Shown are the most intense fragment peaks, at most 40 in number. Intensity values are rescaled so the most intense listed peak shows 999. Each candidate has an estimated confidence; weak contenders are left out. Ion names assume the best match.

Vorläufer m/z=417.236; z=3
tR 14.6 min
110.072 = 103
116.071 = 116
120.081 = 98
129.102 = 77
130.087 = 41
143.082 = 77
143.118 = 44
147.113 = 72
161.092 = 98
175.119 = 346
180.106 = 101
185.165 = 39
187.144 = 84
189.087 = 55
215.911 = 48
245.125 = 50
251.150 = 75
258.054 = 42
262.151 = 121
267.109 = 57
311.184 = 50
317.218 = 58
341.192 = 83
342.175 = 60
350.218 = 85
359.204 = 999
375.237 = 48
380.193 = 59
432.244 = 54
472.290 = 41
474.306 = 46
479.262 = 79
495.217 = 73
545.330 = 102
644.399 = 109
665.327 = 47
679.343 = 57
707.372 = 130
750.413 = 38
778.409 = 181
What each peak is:
- 110.07: H immonium
- 175.12: y1
- 180.11: y3^2+
- 185.17: a2
- 245.13: y2-NH3
- 251.15: int LH
- 262.15: y2
- 267.11: int HE
- 341.19: y3-H2O
- 342.18: y3-NH3
- 350.22: b3
- 359.20: y3
- 380.19: int LHE
- 472.29: y4
- 479.26: b4
- 495.22: int HELD
- 707.37: b6
- 750.41: a7
- 778.41: b7
Candidate: VLHELDALPSR - confident, 99%
Chemical formula: C55H92N16O17
Calculated monoisotopic mass: 1248.6826 Da
Share of listed intensity explained: 66%
Protein match: Glutamate decarboxylase (LOC100831298, I1GNX4)
Protein positions: 442-452
Measured neutral mass: 1248.686 Da
Order not fixed by the main ion series: V1-H3, L5-D6

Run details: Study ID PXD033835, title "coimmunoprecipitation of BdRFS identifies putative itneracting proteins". The sample originates from Brachypodium distachyon. The sample: material: leaf; health: healthy; extract: co-immunoprecipitation eluate, in-gel trypsin digest. Protease used: trypsin. Recorded with HCD fragmentation (instrument: Q Exactive HF).